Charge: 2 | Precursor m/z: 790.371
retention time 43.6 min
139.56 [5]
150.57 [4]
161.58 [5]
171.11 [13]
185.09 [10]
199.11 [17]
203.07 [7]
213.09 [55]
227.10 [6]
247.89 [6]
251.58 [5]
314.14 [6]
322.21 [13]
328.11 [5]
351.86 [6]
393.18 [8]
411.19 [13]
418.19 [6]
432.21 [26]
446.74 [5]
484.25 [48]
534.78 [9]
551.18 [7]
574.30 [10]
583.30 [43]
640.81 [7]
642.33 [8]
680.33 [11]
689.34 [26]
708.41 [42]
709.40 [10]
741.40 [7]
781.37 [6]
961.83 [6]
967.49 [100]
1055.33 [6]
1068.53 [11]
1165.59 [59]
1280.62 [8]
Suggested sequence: SDPDPTPEVQTHTR
ID confidence: confident
Molecular formula: C65H102N20O26 | Monoisotopic mass: 1578.7274 Da | Matched intensity: 75% | Cleavages seen: 7 of 13 | Residues the ladder does not order: S1-D2, P7-E8, Q10-R14
Fragment ions:
139.56 [5] <n/a>
150.57 [4] <n/a>
161.58 [5] <n/a>
171.11 [13] <int. PT-CO>
185.09 [10] <int. DP-CO>
199.11 [17] <int. PT>
203.07 [7] <b2>
213.09 [55] <int. DP>
227.10 [6] <int. PE>
247.89 [6] <n/a>
251.58 [5] <n/a>
314.14 [6] <int. DPT>
322.21 [13] <n/a>
328.11 [5] <int. DPD>
351.86 [6] <n/a>
393.18 [8] <n/a>
411.19 [13] <int. PDPT>
418.19 [6] <n/a>
432.21 [26] <n/a>
446.74 [5] <n/a>
484.25 [48] <y8^2+>
534.78 [9] <y9^2+>
551.18 [7] <n/a>
574.30 [10] <y10-H2O^2+>
583.30 [43] <y10^2+>
640.81 [7] <y11^2+>
642.33 [8] <y5>
680.33 [11] <y12-H2O^2+>
689.34 [26] <y12^2+>
708.41 [42] <n/a>
709.40 [10] <n/a>
741.40 [7] <y6>
781.37 [6] <precursor-H2O^2+>
961.83 [6] <n/a>
967.49 [100] <y8>
1055.33 [6] <n/a>
1068.53 [11] <y9>
1165.59 [59] <y10>
1280.62 [8] <y11>

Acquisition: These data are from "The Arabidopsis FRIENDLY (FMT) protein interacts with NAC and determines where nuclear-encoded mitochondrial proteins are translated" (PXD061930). Species: Arabidopsis thaliana. Protease for the digest: trypsin. The mass spectrometer used for acquisition was Q Exactive Plus.